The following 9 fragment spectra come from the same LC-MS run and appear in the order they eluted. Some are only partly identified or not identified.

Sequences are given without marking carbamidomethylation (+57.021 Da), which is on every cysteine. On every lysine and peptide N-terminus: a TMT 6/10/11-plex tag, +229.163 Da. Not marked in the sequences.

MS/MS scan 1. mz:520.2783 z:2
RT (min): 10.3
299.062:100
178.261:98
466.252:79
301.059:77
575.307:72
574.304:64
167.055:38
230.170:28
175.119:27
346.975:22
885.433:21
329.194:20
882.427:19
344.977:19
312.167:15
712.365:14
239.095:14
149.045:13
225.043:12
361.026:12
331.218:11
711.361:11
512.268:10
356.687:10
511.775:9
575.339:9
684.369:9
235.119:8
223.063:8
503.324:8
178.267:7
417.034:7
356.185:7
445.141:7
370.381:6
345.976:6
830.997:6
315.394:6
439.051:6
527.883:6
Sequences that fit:
1. TAGDHPGR	high, 90%
Chemical formula: C40[13C]4H71N14[15N]O14
Calculated monoisotopic mass: 1038.5409 Da
Backbone bonds with an ion: 4 of 7
Neutral mass: 1038.542 Da
Peak labels:
466.252,y4
574.304,b4
230.170,intact tag
175.119,y1
329.194,y3
312.167,y3-17
331.218,b1
711.361,b5
356.185,b5^2

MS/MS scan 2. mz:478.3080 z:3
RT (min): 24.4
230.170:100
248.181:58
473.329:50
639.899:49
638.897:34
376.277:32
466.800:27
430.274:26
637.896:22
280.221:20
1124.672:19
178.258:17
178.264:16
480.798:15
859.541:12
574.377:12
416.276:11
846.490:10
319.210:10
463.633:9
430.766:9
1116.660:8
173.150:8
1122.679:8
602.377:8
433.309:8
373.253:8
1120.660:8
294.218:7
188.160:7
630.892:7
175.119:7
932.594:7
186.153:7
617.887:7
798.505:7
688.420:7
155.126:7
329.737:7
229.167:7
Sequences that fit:
1. KASNTPK	very high, 99%
Chemical formula: C55[13C]12H116N13[15N]3O17
Calculated monoisotopic mass: 1431.9018 Da
Backbone bonds with an ion: 6 of 6
Neutral mass: 1431.902 Da
Peak labels:
230.170,intact tag
473.329,y2
376.277,y1
430.274,b4^2
480.798,b5^2
859.541,b4
574.377,y3
846.490,y6
373.253,b3^2
294.218,b1^2
688.420,y4
329.737,b2^2

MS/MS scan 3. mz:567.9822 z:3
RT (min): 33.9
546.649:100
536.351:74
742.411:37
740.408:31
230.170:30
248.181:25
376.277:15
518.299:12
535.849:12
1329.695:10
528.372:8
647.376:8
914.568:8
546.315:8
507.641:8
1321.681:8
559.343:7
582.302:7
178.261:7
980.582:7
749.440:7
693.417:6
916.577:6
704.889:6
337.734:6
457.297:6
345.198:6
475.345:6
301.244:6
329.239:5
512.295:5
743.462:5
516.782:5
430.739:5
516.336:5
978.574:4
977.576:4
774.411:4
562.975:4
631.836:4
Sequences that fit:
1. DKM[+15.9949]CSMVK	moderate, 80%
2. DKMCSM[+15.9949]VK	very low, 10%
Same sequence; the site is what is uncertain.
Neutral mass: 1700.925 Da
Peak labels under the best match:
546.649,precursor-64^3
230.170,intact tag
376.277,y1
693.417,y4
345.198,b1
475.345,y2

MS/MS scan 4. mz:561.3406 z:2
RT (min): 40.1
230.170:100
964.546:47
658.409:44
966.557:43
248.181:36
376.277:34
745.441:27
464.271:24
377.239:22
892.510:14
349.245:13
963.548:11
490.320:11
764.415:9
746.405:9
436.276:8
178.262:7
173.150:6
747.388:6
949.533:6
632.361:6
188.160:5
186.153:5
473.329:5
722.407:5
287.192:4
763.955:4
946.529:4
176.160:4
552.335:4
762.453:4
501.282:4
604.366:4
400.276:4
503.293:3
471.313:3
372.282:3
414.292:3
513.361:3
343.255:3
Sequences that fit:
1. GIASGMK	high, 90%
Chemical formula: C43[13C]8H90N10[15N]2O13S
Calculated monoisotopic mass: 1120.6680 Da
Backbone bonds with an ion: 4 of 6
Neutral mass: 1120.667 Da
Peak labels:
230.170,intact tag
376.277,y1
746.405,b6
722.407,y5
287.192,b1
552.335,precursor-18^2
400.276,b2
471.313,b3
372.282,a2

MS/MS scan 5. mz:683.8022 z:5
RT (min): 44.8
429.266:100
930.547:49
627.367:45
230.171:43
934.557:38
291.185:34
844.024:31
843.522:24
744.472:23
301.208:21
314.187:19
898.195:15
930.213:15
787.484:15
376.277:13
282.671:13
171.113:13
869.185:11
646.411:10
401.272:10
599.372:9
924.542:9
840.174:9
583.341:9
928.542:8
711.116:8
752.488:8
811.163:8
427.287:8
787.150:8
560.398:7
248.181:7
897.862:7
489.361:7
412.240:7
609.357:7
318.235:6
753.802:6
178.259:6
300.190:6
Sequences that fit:
1. AQPTPSSSATQSKPTPVKPNYALK	very high, 99%
Chemical formula: C142[13C]16H260N34[15N]4O44
Calculated monoisotopic mass: 3413.9694 Da
Backbone bonds with an ion: 12 of 23
Protein match: WD repeat domain 5 (Wdr5, G3ID93)
Neutral mass: 3413.975 Da
Peak labels:
429.266,b2
627.367,b4
230.171,intact tag
934.557,y6
844.024,y11^2 M+1
843.522,y11^2
744.472,y9^2
301.208,b1
898.195,y19^3 M+1
930.213,y20^3
787.484,y15^3 M+1
376.277,y1
646.411,y7^2
401.272,a2
599.372,a4
928.542,int. PVKPNY
752.488,int. PTPVK
787.150,y15^3
560.398,y3
897.862,y19^3
489.361,y2
412.240,b2-17
609.357,b4-18

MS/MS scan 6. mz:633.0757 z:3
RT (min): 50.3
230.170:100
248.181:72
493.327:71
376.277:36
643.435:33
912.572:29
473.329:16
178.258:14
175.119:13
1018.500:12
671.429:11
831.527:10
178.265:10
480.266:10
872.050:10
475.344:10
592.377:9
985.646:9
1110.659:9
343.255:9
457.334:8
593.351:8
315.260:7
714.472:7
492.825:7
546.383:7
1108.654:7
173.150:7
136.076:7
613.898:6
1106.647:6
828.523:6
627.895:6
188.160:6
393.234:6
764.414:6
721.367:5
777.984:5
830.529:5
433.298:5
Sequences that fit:
1. IGLKDPTAPAVK	very high, 99%
Chemical formula: C79[13C]12H156N17[15N]3O22
Calculated monoisotopic mass: 1896.2017 Da
Backbone bonds with an ion: 7 of 11
Neutral mass: 1896.205 Da
Peak labels:
230.170,intact tag
493.327,b5^2
376.277,y1
643.435,y4
912.572,y7
475.344,y2
592.377,b7^2
985.646,b5
343.255,b1
457.334,y2-18
315.260,a1
714.472,y5
546.383,y3
627.895,b8^2
777.984,y11^2

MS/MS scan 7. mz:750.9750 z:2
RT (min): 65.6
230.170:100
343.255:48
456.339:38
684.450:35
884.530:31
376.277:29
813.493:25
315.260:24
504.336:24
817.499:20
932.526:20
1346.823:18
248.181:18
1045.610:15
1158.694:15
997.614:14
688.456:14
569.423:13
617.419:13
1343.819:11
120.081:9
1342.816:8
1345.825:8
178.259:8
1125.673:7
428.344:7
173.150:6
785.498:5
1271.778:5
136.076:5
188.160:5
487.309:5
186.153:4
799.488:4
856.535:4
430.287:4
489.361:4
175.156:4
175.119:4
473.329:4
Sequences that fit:
1. LLIDEAIQK	very high, 99%
Chemical formula: C63[13C]8H123N13[15N]2O19
Calculated monoisotopic mass: 1499.9329 Da
Backbone bonds with an ion: 8 of 8
Protein match: Serine--tRNA ligase, cytoplasmic (SARS1, P26636)
Neutral mass: 1499.935 Da
Peak labels:
230.170,intact tag
343.255,b1
456.339,b2
684.450,b4
884.530,b6
376.277,y1
813.493,b5
315.260,a1
504.336,y2
817.499,y5
932.526,y6
1045.610,y7
1158.694,y8
997.614,b7
688.456,y4
569.423,b3
617.419,y3
1125.673,b8
428.344,a2
785.498,a5
487.309,y2-17
799.488,y5-18
856.535,a6

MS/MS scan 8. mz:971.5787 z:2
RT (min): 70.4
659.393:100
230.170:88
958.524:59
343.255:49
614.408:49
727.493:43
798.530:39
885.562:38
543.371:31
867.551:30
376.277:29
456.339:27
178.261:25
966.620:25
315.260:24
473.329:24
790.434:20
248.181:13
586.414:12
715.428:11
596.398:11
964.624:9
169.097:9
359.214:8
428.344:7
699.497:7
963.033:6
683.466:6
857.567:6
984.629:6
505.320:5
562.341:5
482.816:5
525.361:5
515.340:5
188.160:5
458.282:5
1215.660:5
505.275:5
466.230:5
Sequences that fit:
1. LISALASVPAMPGEK	very high, 99%
Chemical formula: C82[13C]8H154N18[15N]2O24S
Calculated monoisotopic mass: 1941.1375 Da
Backbone bonds with an ion: 13 of 14
Neutral mass: 1941.143 Da
Peak labels:
659.393,y4
230.170,intact tag
958.524,y7
343.255,b1
614.408,b4
727.493,b5
798.530,b6
885.562,b7
543.371,b3
867.551,b7-18
376.277,y1
456.339,b2
966.620,b8-18
315.260,a1
790.434,y5
586.414,a4
596.398,b4-18
169.097,int. PA
428.344,a2
699.497,a5
857.567,a7
984.629,b8
505.320,y2
562.341,y3
525.361,b3-18
1215.660,y10

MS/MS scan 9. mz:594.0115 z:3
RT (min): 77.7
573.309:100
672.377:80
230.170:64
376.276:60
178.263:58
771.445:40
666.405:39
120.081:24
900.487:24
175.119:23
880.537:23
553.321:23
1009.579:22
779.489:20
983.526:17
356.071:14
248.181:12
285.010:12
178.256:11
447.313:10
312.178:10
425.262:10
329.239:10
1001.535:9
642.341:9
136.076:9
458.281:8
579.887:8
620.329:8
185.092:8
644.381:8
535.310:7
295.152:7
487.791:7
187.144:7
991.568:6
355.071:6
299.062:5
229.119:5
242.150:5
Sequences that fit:
1. VEDVVETLLQLHR	very high, 99%
Chemical formula: C76[13C]4H135N20[15N]O24
Calculated monoisotopic mass: 1779.0093 Da
Backbone bonds with an ion: 12 of 12
Protein match: Protein FAN (Nsmaf, A0A8C2QBR7)
Neutral mass: 1779.013 Da
Peak labels:
573.309,b3
672.377,b4
230.170,intact tag
771.445,b5
666.405,y5
900.487,b6
175.119,y1
880.537,y7
553.321,y4
1009.579,y8
779.489,y6
983.526,b7-18
312.178,y2
425.262,y3
329.239,b1
1001.535,b7
458.281,b2
644.381,a4
535.310,y4-18
295.152,y2-17
991.568,y8-18
229.119,int. VE
242.150,int. LQ

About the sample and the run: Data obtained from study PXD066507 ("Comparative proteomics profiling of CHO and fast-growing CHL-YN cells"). The sample originates from Cricetulus griseus. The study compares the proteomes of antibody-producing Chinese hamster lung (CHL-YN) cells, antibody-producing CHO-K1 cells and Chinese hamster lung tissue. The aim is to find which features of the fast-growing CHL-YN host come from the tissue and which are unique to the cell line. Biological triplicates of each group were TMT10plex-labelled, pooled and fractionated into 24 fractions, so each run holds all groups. Recorded for this sample: tmt channels: CHO-K1-IgG cells, CHL-YN-IgG cells, lung tissue (triplicates); fraction: 24. Proteins were digested with trypsin. The mass spectrometer used was Orbitrap Fusion Lumos, with HCD as the fragmentation method.